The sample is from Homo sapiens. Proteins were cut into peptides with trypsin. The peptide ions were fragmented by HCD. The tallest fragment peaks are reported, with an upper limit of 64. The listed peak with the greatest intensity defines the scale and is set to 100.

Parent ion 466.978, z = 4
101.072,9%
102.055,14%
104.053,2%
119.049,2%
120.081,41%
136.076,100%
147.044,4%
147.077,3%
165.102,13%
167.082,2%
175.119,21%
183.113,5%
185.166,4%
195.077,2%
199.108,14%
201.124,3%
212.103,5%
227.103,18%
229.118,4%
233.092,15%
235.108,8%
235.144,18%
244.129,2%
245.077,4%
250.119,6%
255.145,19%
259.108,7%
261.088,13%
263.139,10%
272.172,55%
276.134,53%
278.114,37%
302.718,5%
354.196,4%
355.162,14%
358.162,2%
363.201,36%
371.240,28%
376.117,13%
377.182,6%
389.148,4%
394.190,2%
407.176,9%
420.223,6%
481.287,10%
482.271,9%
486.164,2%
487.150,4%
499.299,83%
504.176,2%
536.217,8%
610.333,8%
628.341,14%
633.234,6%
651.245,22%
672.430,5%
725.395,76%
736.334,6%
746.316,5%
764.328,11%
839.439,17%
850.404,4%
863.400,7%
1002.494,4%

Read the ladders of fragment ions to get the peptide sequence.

Precursor: m/z 466.978; charge: 4+; neutral mass: 1863.883 Da.

y ladder, read from the C-terminal end, beginning with water plus a proton (19.018):
y1 175.119: +156.101 = R
y2 272.172: +97.053 = P
y3 371.240: +99.068 = V
y4 499.299: +128.059 = Q
y5 628.341: +129.042 = E
y6 725.395: +97.054 = P
y7 839.439: +114.044 = N
y8 1002.494: +163.055 = Y
Gap from the last y ion to MH+: 862.40 = an open gap

Take a proton (1.007) as the start and read the b series from the N-terminus:
b2 276.134: +275.127 = a gap that may be F + Q, or K + M(+15.99) (this step gives no order)
b3 407.176: +131.042 = M
b4 536.217: +129.041 = E
b5 651.245: +115.028 = D
b6 764.328: +113.083 = L/I
b7 863.400: +99.072 = V

Putting the steps together: [gap 275.127]MEDLVYNPEQVPR. This is not a full sequence. Any L could be I.

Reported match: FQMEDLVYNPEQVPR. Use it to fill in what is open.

- FQ: calculated 275.127, observed 275.127
Total: 1863.883 Da calculated, 1863.883 Da from the precursor.

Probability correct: 0.99
Peak assignments:
| m/z | ion |
|---|---|
| 175.12 | y1 |
| 272.17 | y2 |
| 371.24 | y3 |
| 499.30 | y4 |
| 628.34 | y5 |
| 725.40 | y6 |
| 363.20 | y6++ |
| 839.44 | y7 |
| 420.22 | y7++ |
| 1002.49 | y8 |
| 276.13 | b2 |
| 407.18 | b3 |
| 536.22 | b4 |
| 651.25 | b5 |
| 764.33 | b6 |
| 863.40 | b7 |
| 255.15 | y2-NH3 |
| 481.29 | y4-H2O |
| 482.27 | y4-NH3 |
| 610.33 | y5-H2O |
| 354.20 | y6-H2O++ |
| 850.40 | y14-H2O++ |
| 259.11 | b2-NH3 |
| 633.23 | b5-H2O |
| 746.32 | b6-H2O |
| 736.33 | a6 |
| 199.11 | internal PE-CO |
| 201.12 | internal DL-CO |
| 212.10 | internal NP |
| 227.10 | internal PE |
| 229.12 | internal DL |
| 235.14 | internal VY-CO |
| 245.08 | internal ED |
| 250.12 | internal YN-CO |
| 263.14 | internal VY |
| 278.11 | internal YN |
| 355.16 | internal PEQ |
| 358.16 | internal EDL |
| 376.12 | internal MED |
| 377.18 | internal VYN |
| 389.15 | internal QME |
| 504.18 | internal QMED |
| 101.07 | imm(Q) |
| 102.06 | imm(E) |
| 104.05 | imm(M) |
| 120.08 | imm(F) |
| 136.08 | imm(Y) |